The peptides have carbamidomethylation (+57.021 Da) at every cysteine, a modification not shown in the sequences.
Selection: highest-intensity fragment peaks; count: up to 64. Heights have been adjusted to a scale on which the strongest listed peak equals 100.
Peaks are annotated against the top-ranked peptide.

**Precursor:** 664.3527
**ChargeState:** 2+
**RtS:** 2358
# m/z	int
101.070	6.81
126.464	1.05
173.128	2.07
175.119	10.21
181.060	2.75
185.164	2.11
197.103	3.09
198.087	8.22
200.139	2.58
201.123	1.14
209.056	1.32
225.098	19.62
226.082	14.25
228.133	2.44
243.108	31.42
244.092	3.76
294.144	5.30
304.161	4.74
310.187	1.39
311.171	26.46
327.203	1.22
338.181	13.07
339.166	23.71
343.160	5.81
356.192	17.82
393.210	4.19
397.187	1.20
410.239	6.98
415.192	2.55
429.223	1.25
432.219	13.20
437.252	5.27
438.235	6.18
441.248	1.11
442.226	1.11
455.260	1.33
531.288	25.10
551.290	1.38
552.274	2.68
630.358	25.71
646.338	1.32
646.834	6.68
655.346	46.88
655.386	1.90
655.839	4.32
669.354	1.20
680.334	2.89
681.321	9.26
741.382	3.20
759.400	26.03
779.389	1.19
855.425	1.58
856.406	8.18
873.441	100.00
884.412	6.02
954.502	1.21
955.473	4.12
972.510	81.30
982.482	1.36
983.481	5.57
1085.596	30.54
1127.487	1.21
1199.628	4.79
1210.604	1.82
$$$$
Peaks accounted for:
175.119 y1 +R
304.161 y2 +E
432.219 y3 +Q
531.288 y4 +V
630.358 y5 +V
759.400 y6 +E
873.441 y7 +N
972.510 y8 +V
1085.596 y9 +I
1199.628 y10 +N
243.108 b2 +QN
356.192 b3 +I
455.260 b4 +V
415.192 y3-NH3
741.382 y6-H2O
855.425 y7-H2O
856.406 y7-NH3
954.502 y8-H2O
225.098 b2-H2O
226.082 b2-NH3
338.181 b3-H2O
339.166 b3-NH3
437.252 b4-H2O
438.235 b4-NH3
551.290 b5-H2O
552.274 b5-NH3
680.334 b6-H2O
681.321 b6-NH3
101.070 a1
655.346 parent-H2O²⁺
655.839 parent-NH3²⁺
200.139 int. NI-CO
228.133 int. NI
244.092 int. NE
327.203 int. NIV
343.160 int. VNE
441.248 int. NIVN
442.226 int. VNEV
Candidate: QNIVNEVVQER - 99%
Modified residues: none; Theoretical neutral mass: 1326.6892 Da; Precursor error: +1.3 ppm; Taxon: Sordaria macrospora; Precursor neutral mass: 1326.691 Da; Order taken from the database: none

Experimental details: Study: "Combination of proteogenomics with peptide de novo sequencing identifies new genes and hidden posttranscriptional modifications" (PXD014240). Sample organism: Sordaria macrospora. Sample details: strain: R19027 (wild type); genotype: wild type; genome: PRJNA391581; material: mycelium; time: 7 days; medium: BMM liquid medium; method: trypsin digestion, pH 8. Digestion enzyme: trypsin.